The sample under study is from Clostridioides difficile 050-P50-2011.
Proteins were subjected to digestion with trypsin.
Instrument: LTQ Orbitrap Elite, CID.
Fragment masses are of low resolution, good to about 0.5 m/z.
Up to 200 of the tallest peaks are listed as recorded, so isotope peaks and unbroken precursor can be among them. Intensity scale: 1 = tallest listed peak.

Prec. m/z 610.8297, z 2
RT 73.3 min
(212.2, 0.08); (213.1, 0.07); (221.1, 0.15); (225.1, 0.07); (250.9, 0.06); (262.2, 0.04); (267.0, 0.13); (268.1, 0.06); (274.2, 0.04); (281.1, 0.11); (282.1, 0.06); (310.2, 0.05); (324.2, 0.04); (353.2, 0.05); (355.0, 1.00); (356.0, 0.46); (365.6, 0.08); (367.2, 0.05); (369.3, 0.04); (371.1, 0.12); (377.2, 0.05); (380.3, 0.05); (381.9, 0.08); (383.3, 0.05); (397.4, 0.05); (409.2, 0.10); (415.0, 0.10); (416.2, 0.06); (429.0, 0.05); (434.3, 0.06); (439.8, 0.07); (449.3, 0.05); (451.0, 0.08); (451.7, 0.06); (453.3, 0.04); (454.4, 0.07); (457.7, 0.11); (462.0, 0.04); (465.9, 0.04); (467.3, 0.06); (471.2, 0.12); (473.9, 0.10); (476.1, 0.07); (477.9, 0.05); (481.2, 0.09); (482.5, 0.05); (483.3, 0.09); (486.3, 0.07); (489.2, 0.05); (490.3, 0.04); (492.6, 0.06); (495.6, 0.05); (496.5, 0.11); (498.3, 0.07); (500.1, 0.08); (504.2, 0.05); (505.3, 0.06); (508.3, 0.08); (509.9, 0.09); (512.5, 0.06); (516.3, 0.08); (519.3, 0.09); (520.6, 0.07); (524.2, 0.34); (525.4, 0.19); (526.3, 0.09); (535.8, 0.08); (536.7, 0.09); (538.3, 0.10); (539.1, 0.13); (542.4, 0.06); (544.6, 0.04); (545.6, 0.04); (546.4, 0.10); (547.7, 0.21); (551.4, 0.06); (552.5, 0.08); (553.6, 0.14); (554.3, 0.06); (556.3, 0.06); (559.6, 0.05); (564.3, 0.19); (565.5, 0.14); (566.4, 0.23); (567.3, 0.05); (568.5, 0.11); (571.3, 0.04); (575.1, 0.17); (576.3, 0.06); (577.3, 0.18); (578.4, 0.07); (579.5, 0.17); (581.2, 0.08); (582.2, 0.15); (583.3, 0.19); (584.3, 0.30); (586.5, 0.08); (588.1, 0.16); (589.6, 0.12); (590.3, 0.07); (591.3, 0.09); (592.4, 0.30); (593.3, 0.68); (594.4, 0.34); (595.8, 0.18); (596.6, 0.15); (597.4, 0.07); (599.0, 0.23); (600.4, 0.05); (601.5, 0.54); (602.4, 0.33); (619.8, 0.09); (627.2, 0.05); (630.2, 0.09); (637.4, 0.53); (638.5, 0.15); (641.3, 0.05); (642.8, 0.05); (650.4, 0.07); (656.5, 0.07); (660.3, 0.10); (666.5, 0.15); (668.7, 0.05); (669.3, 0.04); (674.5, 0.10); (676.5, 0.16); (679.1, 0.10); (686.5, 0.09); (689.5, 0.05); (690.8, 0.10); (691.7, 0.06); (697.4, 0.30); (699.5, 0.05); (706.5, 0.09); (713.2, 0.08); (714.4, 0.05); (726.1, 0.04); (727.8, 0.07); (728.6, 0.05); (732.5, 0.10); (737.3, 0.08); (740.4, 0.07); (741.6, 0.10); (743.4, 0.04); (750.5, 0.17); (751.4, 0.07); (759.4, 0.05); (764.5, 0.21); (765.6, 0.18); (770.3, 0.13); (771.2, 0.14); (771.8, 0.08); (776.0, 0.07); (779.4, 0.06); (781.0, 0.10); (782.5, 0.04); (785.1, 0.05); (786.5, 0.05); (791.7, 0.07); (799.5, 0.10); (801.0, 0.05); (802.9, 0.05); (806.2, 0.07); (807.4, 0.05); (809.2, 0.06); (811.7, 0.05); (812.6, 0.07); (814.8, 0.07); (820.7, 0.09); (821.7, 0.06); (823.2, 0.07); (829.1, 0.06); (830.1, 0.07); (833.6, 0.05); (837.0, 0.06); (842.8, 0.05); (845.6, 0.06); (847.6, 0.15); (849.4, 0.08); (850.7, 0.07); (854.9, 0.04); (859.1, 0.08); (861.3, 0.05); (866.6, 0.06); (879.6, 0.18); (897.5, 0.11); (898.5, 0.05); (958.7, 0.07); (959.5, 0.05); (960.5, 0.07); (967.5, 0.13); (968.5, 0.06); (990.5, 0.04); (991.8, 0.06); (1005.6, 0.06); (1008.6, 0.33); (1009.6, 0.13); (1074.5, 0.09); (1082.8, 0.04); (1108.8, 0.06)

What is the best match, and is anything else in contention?
LVEELLDFSR
Probability: 0.99
Other contenders: none in contention

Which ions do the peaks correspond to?
262.2 y2+, 409.2 y3+, 453.3 b4-H2O+, 471.2 b4+, 524.2 y4+, 584.3 b5+, 601.5 precursor-H2O++, 637.4 y5+, 638.5 y5+ M+1, 697.4 b6+, 732.5 y6-H2O+, 750.5 y6+, 751.4 y6+ M+1, 812.6 b7+, 879.6 y7+, 990.5 y8-H2O+, 1008.6 y8+, 1009.6 y8+ M+1

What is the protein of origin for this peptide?
histidine kinase (phoR_3, A0AAX3GVJ5), residues 305 to 314; it is shared, with other genes numbering 2.

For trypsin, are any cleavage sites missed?
The peptide contains none.

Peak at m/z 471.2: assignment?
For m/z 471.2, the assignment is b4+: the first 4 residues (LVEE), charge 1+.